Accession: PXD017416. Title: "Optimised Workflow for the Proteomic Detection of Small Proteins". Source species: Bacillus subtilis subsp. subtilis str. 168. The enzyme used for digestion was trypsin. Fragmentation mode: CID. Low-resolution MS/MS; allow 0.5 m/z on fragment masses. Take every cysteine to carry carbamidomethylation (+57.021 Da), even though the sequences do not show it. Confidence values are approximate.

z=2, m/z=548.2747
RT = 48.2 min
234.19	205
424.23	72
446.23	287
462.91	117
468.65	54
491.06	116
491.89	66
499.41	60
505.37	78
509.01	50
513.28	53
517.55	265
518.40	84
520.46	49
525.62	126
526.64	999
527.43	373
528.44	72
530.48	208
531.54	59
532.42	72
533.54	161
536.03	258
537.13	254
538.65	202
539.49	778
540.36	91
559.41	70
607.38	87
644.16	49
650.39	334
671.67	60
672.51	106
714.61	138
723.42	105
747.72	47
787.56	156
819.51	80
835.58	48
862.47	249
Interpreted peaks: y2 = 234.19; y4 = 446.23; y5 = 559.41; y6 = 672.51; y7 = 787.56; y8²⁺ = 462.91; b4 = 424.23; b6 = 650.39; b8 = 862.47; prec-H2O²⁺ = 539.49
Peptide matches:
1) (carb)-AGHDIIPDSK, 0.80
2) another sequence or form, 0.20
Measured neutral mass: 1094.535 Da